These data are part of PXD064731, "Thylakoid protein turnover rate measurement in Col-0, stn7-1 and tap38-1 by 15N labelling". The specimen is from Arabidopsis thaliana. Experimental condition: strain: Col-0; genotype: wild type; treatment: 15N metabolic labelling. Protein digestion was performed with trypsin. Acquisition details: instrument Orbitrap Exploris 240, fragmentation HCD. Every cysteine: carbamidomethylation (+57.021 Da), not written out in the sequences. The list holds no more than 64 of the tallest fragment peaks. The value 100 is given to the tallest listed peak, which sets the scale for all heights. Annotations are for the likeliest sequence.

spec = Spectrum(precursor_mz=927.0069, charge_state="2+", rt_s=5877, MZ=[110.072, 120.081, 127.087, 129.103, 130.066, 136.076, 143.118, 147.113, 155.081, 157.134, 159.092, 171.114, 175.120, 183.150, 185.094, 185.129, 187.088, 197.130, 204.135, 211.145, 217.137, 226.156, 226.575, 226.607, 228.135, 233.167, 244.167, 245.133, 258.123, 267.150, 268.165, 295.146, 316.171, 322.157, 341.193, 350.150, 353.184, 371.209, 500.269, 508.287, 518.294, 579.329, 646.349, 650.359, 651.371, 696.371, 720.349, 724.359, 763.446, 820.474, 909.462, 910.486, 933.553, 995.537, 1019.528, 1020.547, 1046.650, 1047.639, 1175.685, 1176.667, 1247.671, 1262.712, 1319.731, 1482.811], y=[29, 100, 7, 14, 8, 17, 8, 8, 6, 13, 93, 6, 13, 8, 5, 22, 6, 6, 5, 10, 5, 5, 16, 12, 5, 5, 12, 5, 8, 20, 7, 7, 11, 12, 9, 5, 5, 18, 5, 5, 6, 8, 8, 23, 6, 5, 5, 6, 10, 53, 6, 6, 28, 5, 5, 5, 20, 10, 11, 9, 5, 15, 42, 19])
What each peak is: 175.12 (y1 +R); 508.29 (y4 +SVF); 579.33 (y5 +A); 650.36 (y6 +A); 763.45 (y7 +I); 820.47 (y8 +G); 933.55 (y9 +L); 1046.65 (y10 +L); 1175.69 (y11 +E); 1262.71 (y12 +S); 1319.73 (y13 +G); 1482.81 (y14 +Y); 185.13 (b2 +IA); 371.21 (b3 +W); 651.37 (y13-H2O 2+); 157.13 (a2); 143.12 (internal LG-CO); 171.11 (internal LG); 258.12 (internal AW); 322.16 (internal WY-CO); 350.15 (internal WY); 120.08 (imm F); 136.08 (imm Y); 159.09 (imm W)
What it could be:
1) IAWYGSELLGIAASVFR: 99%
Modified residues: none | Theoretical neutral mass: 1851.9883 Da | Bonds covered: 13 of 16 | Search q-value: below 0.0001